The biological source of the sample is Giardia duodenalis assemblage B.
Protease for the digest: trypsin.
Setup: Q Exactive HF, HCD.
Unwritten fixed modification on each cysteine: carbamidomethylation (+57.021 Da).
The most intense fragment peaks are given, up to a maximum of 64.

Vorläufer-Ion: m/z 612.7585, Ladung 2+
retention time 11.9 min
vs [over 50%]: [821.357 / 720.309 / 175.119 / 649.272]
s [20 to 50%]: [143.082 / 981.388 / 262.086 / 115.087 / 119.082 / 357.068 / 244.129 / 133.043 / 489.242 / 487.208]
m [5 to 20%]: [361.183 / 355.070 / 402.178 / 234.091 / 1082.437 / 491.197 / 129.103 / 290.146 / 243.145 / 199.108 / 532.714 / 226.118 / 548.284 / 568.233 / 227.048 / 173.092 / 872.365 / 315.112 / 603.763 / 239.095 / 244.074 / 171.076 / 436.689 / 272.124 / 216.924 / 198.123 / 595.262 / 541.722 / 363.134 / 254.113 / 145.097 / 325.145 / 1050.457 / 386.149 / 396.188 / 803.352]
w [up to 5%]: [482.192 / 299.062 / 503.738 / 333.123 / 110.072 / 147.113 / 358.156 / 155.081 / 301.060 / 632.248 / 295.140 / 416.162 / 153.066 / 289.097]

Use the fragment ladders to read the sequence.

Precursor neutral mass is 1223.502 Da (m/z 612.7585, charge state 2+).

y ladder, starting at 19.018 for water plus a proton, read from the C-terminus:
y1 175.119: +156.101 = R
y2 290.146: +115.027 = D
y3 361.183: +71.037 = A
y4 489.242: +128.059 = Q
y5 649.272: +160.030 = C(+57.02)
y6 720.309: +71.037 = A
y7 821.357: +101.048 = T
y8 981.388: +160.031 = C(+57.02)
y9 1082.437: +101.049 = T
The last y ion falls 142.07 short of MH+, which corresponds to maybe A + A

b series (read from the N-terminus; start 1.007, a proton):
b2 143.082: +142.075 = maybe A + A
b3 244.129: +101.047 = T

These steps get as far as [gap 142.075]TCTACQADR, leaving the gaps open.

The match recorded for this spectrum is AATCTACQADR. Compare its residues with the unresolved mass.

The gap of 142.075 is AA, calculated 142.074.
The whole peptide comes to 1223.502 Da, against 1223.502 measured.

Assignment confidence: firm, 99%
Labelled peaks: 175.119 [y1], 290.146 [y2], 361.183 [y3], 489.242 [y4], 649.272 [y5], 720.309 [y6], 821.357 [y7], 981.388 [y8], 491.197 [y8 2+], 1082.437 [y9], 541.722 [y9 2+], 143.082 [b2], 244.129 [b3], 632.248 [y5-NH3], 803.352 [y7-H2O], 402.178 [y7-H2O 2+], 482.192 [y8-H2O 2+], 532.714 [y9-H2O 2+], 568.233 [y10-H2O 2+], 226.118 [b3-H2O], 386.149 [b4-H2O], 115.087 [a2], 145.097 [internal AT-CO], 155.081 [internal AT-H2O], 173.092 [internal AT], 234.091 [internal TC-CO], 244.074 [internal TC-H2O], 262.086 [internal TC], 289.097 [internal CQ], 315.112 [internal ATC-H2O], 333.123 [internal ATC], 363.134 [internal TCT], 133.043 [imm C(cam)]